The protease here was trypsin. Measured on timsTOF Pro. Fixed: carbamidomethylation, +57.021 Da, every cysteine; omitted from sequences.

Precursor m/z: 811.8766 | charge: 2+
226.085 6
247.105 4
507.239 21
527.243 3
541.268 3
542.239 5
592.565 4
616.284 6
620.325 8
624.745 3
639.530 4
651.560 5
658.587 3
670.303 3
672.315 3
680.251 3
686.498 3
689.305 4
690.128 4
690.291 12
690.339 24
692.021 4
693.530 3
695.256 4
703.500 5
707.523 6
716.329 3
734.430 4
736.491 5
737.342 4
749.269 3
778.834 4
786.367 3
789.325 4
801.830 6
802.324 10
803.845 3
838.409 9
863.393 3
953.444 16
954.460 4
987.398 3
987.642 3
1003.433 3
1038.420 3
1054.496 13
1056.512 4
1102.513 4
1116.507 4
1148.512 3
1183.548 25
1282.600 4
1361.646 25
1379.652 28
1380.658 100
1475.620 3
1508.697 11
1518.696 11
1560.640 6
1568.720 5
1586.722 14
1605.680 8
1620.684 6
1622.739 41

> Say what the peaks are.
507.239 -> y5, 620.325 -> y6 +I, 838.409 -> y8 +FA, 953.444 -> y9 +D, 1054.496 -> y10 +T, 1183.548 -> y11 +E, 1282.600 -> y12 +V, 1379.652 -> y13 +P, 690.339 -> y13^2, 1508.697 -> y14 +E, 670.303 -> b6, 1003.433 -> b9 +DFA, 1116.507 -> b10 +I, 1361.646 -> y13-18, 226.085 -> b2-18, 1622.739 -> prec, 542.239 -> internal PVETD, 689.305 -> internal PVETDF

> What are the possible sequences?
NEPVETDFAIGSESK
Certainty: very strong, 99%

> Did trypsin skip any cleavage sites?
No, none.